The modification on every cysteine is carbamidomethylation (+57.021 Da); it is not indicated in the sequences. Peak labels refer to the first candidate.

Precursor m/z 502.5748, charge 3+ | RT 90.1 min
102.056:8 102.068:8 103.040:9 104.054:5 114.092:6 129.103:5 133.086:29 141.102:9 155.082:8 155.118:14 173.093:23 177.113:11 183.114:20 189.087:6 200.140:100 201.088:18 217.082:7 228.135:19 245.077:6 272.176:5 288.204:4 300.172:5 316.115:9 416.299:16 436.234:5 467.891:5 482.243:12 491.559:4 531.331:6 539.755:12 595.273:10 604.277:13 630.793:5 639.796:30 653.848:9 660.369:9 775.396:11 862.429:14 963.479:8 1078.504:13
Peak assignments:
a2: 200.140
y11²⁺: 639.796
int AE-CO: 173.093
b2: 228.135
int AE: 201.088
y3: 416.299
y7: 862.429
y9: 1078.504
y10²⁺: 604.277
y8²⁺: 482.243
y9²⁺: 539.755
y6: 775.396
y10-H2O²⁺: 595.273
y5: 660.369
int AED: 316.115
imm. E: 102.056
y8: 963.479
int DT: 217.082
int TS: 189.087
int ED: 245.077
y4: 531.331
y11-H2O²⁺: 630.793
y1-H2O: 129.103
Call: NIAEDTSDEDLRK [99%]
Modified residues: none; Molecular formula: C60H100N18O27; Precursor error: +1.4 ppm; Bonds covered: 9 of 12; Observed mass: 1504.703 Da

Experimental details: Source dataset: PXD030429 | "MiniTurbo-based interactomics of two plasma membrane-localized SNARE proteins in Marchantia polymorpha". The material is from Marchantia polymorpha. Streptavidin or Myc-Trap pulldown, on-bead trypsin digestion, stage-tip desalting; nanoLC C18 (EASY-nLC) coupled to Q Exactive (Plus), DDA Top10/Top15 HCD. For digestion, trypsin was used. The measurements used Q Exactive as the mass spectrometer and HCD for fragmentation.